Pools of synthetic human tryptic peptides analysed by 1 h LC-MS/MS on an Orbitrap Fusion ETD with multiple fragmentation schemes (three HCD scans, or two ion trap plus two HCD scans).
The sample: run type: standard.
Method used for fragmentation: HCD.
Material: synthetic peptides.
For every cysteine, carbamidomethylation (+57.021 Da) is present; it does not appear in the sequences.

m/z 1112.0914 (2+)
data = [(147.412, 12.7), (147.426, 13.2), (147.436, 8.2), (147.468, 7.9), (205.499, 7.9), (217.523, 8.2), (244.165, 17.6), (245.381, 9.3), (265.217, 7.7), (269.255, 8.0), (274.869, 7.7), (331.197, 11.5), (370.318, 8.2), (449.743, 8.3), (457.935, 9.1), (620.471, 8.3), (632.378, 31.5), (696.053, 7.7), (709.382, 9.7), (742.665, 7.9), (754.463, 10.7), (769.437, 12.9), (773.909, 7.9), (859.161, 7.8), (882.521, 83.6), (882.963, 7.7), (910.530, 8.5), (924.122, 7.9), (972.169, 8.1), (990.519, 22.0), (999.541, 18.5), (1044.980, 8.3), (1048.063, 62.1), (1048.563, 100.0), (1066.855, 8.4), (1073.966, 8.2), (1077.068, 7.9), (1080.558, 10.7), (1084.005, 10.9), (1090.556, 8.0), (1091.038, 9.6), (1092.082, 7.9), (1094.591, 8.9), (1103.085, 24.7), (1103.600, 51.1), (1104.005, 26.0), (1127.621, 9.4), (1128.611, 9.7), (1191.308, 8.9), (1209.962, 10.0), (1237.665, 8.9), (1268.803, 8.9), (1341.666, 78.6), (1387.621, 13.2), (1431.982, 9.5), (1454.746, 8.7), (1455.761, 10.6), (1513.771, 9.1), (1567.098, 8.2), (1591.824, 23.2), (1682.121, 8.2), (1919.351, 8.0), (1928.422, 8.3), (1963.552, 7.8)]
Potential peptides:
1) AGPPPLVHIPEEGAQTGAGLSPK (confidence 90%)
Modifications: none
Bond coverage: 8 of 22
Neutral mass: 2222.168 Da
Order not shown by the fragments: A1-G2, P4-V7, P10-E12, G13-L20, P22-K23
Ion assignments: 244.165 is y2 | 331.197 is y3 | 632.378 is b7 | 769.437 is b8 | 882.521 is b9 | 990.519 is b21++ | 999.541 is y20++ | 1048.063 is y21++ | 1048.563 is y21++ isotope | 1103.085 is p-H2O++ | 1237.665 is b12 | 1341.666 is y14 | 1454.746 is y15 | 1455.761 is y15 isotope | 1591.824 is y16